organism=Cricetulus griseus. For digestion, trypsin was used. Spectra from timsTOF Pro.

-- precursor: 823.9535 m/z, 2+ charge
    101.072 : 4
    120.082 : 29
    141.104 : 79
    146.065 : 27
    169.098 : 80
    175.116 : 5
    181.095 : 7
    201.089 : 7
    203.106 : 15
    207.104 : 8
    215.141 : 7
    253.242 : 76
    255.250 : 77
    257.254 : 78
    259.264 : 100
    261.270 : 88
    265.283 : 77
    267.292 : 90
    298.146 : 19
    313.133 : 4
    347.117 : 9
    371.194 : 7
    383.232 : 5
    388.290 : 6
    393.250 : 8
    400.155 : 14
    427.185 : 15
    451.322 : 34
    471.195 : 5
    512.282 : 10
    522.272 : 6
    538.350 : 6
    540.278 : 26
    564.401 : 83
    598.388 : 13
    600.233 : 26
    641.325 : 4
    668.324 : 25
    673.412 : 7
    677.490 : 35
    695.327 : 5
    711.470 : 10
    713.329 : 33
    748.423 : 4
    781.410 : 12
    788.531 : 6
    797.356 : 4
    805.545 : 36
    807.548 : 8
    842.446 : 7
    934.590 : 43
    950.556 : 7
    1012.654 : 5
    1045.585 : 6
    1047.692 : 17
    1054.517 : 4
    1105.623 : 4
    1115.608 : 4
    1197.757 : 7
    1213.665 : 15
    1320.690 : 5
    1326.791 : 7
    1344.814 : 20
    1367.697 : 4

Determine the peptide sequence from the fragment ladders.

The 2+ precursor ion, m/z 823.9535, has neutral mass 1645.892 Da.

Reading the y ions from the C-terminus, with water plus a proton (19.018) as the start:
y1 451.322: +432.304 = K(+304.21)
y2 564.401: +113.079 = L/I
y3 677.490: +113.089 = L/I
y4 805.545: +128.055 = Q
y5 934.590: +129.045 = E
y6 1047.692: +113.102 = L/I
y? 1344.814: +297.122 = an unresolved gap
What is left from the last y ion to MH+: 302.09 = an unresolved gap

b series, read from the N-terminus, starting from a proton (1.007):
b? 400.155: +399.148 = an unresolved gap
b? 471.195: +71.040 = A
b? 600.233: +129.038 = E
b? 713.329: +113.096 = L/I

Joining the ladders at b 400.155 and y 1344.814: 97.06 = P

Result: [302.09]PAELEQLLK[TMTpro], incomplete where a mass is shown. L is written for L/I.

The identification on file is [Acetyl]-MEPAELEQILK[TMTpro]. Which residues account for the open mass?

The gap of 302.09 is [Acetyl]-ME, calculated 302.094.
Whole peptide: calculated 1645.892 Da, measured 1645.892.

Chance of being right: 99%
Marked peaks:
- 101.07: Imm-Q
- 146.07: a1
- 371.19: int. LEQ
- 400.16: b3
- 427.19: int. EPAE
- 451.32: y1
- 471.20: b4
- 564.40: y2
- 600.23: b5
- 668.32: int. PAELEQ
- 677.49: y3
- 713.33: b6
- 788.53: y4-NH3
- 805.55: y4
- 934.59: y5
- 1047.69: y6
- 1326.79: y9-H2O
- 1344.81: y9